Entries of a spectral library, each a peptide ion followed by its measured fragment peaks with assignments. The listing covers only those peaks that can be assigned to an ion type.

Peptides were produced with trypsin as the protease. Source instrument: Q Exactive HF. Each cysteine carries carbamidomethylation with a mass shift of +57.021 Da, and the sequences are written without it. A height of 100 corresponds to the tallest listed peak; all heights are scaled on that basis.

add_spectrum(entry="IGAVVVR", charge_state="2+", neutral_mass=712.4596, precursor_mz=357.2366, peaks=[(72.081, 25, "V immonium"), (86.097, 100, "L/I immonium"), (143.118, 5, "a2"), (175.119, 18, "y1"), (472.325, 13, "y4"), (600.375, 4, "y6")])
Confidence: 90%